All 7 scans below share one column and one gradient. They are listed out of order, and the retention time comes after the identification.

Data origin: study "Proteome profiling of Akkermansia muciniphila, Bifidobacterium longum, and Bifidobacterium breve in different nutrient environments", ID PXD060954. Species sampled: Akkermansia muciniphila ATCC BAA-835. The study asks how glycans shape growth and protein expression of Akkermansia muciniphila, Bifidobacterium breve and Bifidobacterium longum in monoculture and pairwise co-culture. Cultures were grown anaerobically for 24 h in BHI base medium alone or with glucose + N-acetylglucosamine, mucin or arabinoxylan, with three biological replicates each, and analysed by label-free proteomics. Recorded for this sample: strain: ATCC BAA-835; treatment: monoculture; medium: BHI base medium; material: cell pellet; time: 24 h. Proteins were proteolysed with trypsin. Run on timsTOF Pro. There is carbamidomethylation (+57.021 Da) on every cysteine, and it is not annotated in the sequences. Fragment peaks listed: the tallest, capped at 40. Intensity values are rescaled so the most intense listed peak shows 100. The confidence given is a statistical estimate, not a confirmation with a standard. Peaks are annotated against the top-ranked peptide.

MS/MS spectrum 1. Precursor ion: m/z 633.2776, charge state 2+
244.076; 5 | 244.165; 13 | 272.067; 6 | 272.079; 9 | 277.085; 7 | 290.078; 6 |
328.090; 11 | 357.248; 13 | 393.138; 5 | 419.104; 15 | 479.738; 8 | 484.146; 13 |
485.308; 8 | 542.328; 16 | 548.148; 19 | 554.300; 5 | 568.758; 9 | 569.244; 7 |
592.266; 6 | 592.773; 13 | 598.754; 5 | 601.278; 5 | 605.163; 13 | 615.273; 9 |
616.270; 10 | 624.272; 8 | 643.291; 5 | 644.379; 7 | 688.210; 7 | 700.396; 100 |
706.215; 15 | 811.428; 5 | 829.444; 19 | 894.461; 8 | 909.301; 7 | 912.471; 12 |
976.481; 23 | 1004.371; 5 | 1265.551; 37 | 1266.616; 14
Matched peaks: 244.165 [y2 +PK], 357.248 [y3 +L], 485.308 [y4 +Q], 542.328 [y5 +G], 700.396 [y7 +GT], 829.444 [y8 +E], 976.481 [y9 +M(ox)], 568.758 [y10^2 +C], 290.078 [b2 +EC], 909.301 [b8], 811.428 [y8-H2O], 912.471 [y9-CH4SO], 479.738 [y9-H2O^2], 272.067 [b2-H2O], 419.104 [b3-H2O], 548.148 [b4-H2O], 605.163 [b5-H2O], 706.215 [b6-H2O], 1004.371 [b9-H2O], 601.278 [precursor-CH4SO^2], 624.272 [precursor-H2O^2], 1265.551 [precursor], 277.085 [int M(ox)E]
Peptide call: ECM(ox)EGTGQLPK
How sure: 99%
Could also be: n/a
Retention time: 8.9 min

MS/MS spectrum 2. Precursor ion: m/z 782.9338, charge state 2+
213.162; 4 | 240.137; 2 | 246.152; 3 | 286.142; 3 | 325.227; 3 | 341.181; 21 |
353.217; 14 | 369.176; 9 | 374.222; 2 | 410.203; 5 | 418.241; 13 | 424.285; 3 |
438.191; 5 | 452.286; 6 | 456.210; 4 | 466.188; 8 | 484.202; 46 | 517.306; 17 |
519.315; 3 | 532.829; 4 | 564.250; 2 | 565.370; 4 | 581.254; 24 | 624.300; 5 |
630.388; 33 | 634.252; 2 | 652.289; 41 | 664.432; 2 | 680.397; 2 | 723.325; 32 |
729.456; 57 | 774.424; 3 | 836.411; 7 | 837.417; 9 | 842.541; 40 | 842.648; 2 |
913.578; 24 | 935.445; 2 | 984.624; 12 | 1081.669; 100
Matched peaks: 246.152 [y2 +AR], 418.241 [y4 +AT], 517.306 [y5 +V], 630.388 [y6 +I], 729.456 [y7 +V], 842.541 [y8 +I], 913.578 [y9 +A], 984.624 [y10 +A], 1081.669 [y11 +P], 369.176 [b4], 484.202 [b5 +D], 581.254 [b6 +P], 652.289 [b7 +A], 723.325 [b8 +A], 836.411 [b9 +I], 532.829 [y11-NH3^2], 466.188 [b5-H2O], 341.181 [a4], 456.210 [a5], 624.300 [a7], 774.424 [precursor-NH3^2], 353.217 [int PAAI], 452.286 [int PAAIV], 565.370 [int PAAIVI]
Peptide call: (pyro)-QSGLDPAAIVIVATAR
How sure: 99%
Could also be: n/a
Retention time: 26.8 min

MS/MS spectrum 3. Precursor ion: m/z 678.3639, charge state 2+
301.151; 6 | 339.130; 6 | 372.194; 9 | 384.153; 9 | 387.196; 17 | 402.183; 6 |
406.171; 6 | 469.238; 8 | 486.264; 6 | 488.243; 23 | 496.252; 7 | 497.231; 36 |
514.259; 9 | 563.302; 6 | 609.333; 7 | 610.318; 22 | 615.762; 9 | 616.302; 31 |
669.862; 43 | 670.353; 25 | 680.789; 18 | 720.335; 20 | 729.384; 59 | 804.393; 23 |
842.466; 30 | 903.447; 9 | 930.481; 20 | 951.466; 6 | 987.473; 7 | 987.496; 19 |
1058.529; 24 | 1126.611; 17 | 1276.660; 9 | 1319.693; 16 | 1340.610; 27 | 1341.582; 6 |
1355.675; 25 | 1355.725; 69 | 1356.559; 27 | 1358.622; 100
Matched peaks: 387.196 [y3 +PDR], 488.243 [y4 +T], 616.302 [y5 +Q], 729.384 [y6 +L], 842.466 [y7 +L], 1126.611 [y10 +GNL], 514.259 [b5], 384.153 [b4-NH3], 496.252 [b5-H2O], 497.231 [b5-NH3], 609.333 [b6-H2O], 610.318 [b6-NH3], 486.264 [a5], 1355.725 [precursor]
Peptide call: QTGNLLLQTPDR
How sure: 99%
Could also be: n/a
Retention time: 15.6 min

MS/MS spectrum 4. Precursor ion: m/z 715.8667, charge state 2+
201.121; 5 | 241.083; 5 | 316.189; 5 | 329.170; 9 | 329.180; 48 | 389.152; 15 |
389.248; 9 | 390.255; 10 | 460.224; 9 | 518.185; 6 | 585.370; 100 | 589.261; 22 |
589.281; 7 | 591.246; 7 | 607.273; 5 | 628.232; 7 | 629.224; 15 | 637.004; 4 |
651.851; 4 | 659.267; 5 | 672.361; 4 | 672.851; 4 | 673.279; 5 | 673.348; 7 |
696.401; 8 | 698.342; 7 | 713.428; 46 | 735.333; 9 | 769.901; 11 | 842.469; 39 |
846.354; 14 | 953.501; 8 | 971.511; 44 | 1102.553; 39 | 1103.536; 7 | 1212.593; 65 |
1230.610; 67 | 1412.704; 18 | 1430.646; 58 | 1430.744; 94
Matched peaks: 389.248 [y3 +TLR], 585.370 [y5 +PV], 713.428 [y6 +Q], 842.469 [y7 +E], 971.511 [y8 +E], 1102.553 [y9 +M], 1230.610 [y10 +Q], 201.121 [b2 +SL], 329.180 [b3 +Q], 460.224 [b4 +M], 589.261 [b5 +E], 846.354 [b7 +EQ], 696.401 [y6-NH3], 953.501 [y8-H2O], 1212.593 [y10-H2O]
Peptide call: SLQMEEQPVTLR
How sure: 99%
Could also be: n/a
Retention time: 15.5 min

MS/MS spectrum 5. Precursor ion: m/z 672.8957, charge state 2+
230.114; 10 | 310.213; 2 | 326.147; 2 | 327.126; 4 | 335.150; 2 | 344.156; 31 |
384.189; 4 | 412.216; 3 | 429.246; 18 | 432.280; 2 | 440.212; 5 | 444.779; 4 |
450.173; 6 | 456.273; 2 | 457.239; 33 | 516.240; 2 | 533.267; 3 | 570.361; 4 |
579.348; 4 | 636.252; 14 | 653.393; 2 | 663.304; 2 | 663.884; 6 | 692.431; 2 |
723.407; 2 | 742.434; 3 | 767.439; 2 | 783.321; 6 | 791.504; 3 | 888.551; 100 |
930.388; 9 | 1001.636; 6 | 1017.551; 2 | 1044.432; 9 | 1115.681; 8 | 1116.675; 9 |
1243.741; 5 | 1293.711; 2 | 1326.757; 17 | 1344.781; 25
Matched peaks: 432.280 [y4], 579.348 [y5 +F], 692.431 [y6 +I], 791.504 [y7 +V], 888.551 [y8 +P], 444.779 [y8^2], 1001.636 [y9 +I], 1115.681 [y10 +N], 1243.741 [y11 +Q], 230.114 [b2 +TQ], 344.156 [b3 +N], 457.239 [b4 +I], 326.147 [b3-H2O], 327.126 [b3-NH3], 440.212 [b4-NH3], 429.246 [a4], 663.884 [precursor-H2O^2], 1344.781 [precursor], 310.213 [int IPV], 570.361 [int PVIFL], 1116.675 [y10 M+1]
Peptide call: TQNIPVIFLTAK
How sure: 99%
Could also be: n/a
Probably mixed in: GLENFFWDCR [z=2] - 335.150 [y2], 450.173 [y3], 636.252 [y4], 783.321 [y5], 930.388 [y6], 1044.432 [y7]
Retention time: 22.1 min

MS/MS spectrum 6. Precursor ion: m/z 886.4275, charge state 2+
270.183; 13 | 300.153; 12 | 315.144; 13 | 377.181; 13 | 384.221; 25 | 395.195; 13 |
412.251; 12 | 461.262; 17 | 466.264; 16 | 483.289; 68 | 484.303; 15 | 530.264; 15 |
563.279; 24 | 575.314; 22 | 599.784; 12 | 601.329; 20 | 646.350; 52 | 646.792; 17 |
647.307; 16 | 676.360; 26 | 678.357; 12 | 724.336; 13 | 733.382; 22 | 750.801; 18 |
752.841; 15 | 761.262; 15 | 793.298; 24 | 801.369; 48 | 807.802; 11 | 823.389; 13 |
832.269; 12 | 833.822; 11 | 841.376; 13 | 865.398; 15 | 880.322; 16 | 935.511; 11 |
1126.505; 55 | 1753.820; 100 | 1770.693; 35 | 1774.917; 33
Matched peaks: 461.262 [y4], 575.314 [y5 +N], 676.360 [y6 +T], 823.389 [y7 +M(ox)], 1126.505 [y10 +SSE], 801.369 [y14^2], 270.183 [b3 +AVV], 384.221 [b4 +N], 483.289 [b5 +V], 646.350 [b6 +Y], 733.382 [b7 +S], 466.264 [b5-NH3], 377.181 [int NVY], 412.251 [int VVNV]
Peptide call: AVVNVYSSEM(ox)TNQSVK
How sure: 99%
Could also be: n/a
Retention time: 12.2 min

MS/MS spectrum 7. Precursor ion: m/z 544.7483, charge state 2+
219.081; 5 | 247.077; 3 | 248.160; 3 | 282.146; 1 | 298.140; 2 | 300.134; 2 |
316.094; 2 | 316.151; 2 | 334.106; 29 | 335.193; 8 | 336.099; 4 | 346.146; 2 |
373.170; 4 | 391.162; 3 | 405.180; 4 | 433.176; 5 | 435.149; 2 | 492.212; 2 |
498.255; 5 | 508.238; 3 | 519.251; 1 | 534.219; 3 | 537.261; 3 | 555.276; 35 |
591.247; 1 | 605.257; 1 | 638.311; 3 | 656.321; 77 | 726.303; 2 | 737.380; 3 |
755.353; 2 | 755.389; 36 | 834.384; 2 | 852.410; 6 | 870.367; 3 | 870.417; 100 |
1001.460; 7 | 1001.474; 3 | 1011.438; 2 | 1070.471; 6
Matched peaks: 248.160 [y2 +TK], 335.193 [y3 +S], 498.255 [y4 +Y], 555.276 [y5 +G], 656.321 [y6 +T], 755.389 [y7 +V], 870.417 [y8 +D], 1001.460 [y9 +M], 219.081 [b2 +SM], 334.106 [b3 +D], 433.176 [b4 +V], 534.219 [b5 +T], 591.247 [b6 +G], 537.261 [y5-H2O], 638.311 [y6-H2O], 737.380 [y7-H2O], 852.410 [y8-H2O], 316.094 [b3-H2O], 405.180 [a4], 298.140 [int DVT-H2O], 316.151 [int DVT], 373.170 [int DVTG]
Peptide call: SMDVTGYSTK
How sure: 99%
Could also be: n/a
Retention time: 10.6 min